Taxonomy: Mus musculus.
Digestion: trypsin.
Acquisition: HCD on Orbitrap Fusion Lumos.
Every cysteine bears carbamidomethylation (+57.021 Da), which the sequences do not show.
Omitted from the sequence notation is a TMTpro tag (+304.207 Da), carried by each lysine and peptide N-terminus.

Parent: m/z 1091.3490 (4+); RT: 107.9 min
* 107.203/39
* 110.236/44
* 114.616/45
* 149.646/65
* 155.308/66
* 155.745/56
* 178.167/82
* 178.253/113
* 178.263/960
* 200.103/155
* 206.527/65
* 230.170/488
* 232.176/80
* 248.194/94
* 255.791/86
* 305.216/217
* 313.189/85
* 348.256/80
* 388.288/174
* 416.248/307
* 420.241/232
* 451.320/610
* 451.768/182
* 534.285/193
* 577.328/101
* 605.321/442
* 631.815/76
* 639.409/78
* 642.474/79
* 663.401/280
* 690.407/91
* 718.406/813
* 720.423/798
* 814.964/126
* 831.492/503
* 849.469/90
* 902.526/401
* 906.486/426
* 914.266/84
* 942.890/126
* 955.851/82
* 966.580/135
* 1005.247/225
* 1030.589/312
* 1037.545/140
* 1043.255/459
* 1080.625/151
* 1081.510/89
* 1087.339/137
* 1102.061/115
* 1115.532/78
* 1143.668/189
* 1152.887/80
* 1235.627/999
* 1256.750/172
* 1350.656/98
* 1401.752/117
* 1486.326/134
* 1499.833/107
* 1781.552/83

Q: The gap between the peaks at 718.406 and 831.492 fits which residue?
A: Gap 113.086: leucine or isoleucine (L/I), residue mass 113.084.

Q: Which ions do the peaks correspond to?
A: {"451.32": "y1 +K", "663.40": "y3 +PD", "720.42": "y4 +G", "849.47": "y5 +E", "906.49": "y6 +G", "1235.63": "y9 +PTM", "1350.66": "y10 +D", "1102.06": "y15^2", "420.24": "b1 +D", "534.29": "b2 +N", "605.32": "b3 +A", "718.41": "b4 +L", "831.49": "b5 +L", "902.53": "b6 +A", "1030.59": "b7 +Q", "1143.67": "b8 +L", "1256.75": "b9 +I", "1499.83": "b11 +QD", "966.58": "b12^2 +K", "1080.63": "b14^2 +LD", "942.89": "b17^3 +AYK", "1043.26": "b20^3 +ADD", "577.33": "a3", "690.41": "a4", "200.10": "int AQ", "313.19": "int LAQ", "305.22": "intact tag"}

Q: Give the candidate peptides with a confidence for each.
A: DNALLAQLIQDKLDAYKADDPTMGEGPDK (prob. 99%)

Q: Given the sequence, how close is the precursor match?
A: The expected m/z is 1091.3465, making the error +2.2 ppm.

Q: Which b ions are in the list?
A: b1, b2, b3, b4, b5, b6, b7, b8, b9, b11, b12, b14, b17 and b20.